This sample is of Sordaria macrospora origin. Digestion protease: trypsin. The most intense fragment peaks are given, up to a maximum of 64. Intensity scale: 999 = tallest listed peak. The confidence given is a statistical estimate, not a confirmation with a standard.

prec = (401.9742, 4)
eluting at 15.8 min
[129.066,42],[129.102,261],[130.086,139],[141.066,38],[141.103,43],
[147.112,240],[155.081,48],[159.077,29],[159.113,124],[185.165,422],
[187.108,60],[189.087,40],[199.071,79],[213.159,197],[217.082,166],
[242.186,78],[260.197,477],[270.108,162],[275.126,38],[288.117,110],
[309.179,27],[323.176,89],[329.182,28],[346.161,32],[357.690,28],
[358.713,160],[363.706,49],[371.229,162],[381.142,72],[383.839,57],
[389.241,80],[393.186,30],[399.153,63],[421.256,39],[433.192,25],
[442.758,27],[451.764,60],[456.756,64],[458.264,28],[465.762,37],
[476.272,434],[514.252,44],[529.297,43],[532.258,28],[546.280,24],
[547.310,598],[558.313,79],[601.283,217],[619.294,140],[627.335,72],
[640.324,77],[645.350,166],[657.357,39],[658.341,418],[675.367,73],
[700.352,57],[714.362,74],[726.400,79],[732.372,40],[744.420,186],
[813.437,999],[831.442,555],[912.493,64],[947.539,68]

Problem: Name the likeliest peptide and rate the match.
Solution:
  VLAHHSVSVQASELK, firm

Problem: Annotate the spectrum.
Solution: y1 (147.112), y2 (260.197), y3 (389.241), y4 (476.272), y5 (547.310), y6 (675.367), b2 (213.159), b4 (421.256), b5 (558.313), b6 (645.350), b6 2+ (323.176), b7 (744.420), b8 (831.442), b9 2+ (465.762), y1-H2O (129.102), y1-NH3 (130.086), y2-H2O (242.186), y3-H2O (371.229), y4-H2O (458.264), y5-H2O (529.297), y6-H2O (657.357), y6-NH3 (658.341), y6-H2O 2+ (329.182), b6-H2O (627.335), b7-H2O (726.400), b7-H2O 2+ (363.706), b8-H2O (813.437), b9-H2O (912.493), b9-H2O 2+ (456.756), a2 (185.165), AS-H2O internal (141.066), AS internal (159.077), SV-CO internal (159.113), SV internal (187.108), SE-CO internal (189.087), SE-H2O internal (199.071), SE internal (217.082), ASE-H2O internal (270.108), HH internal (275.126), ASE internal (288.117), AHH internal (346.161), AHHS internal (433.192)

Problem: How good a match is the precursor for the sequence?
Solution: m/z calculated: 401.9743. Resulting error: -0.3 ppm.

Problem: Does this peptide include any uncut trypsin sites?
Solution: Zero missed sites.

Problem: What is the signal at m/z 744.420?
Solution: m/z 744.420 is identified as b7, representing the first 7 residues (VLAHHSV), charge 1+.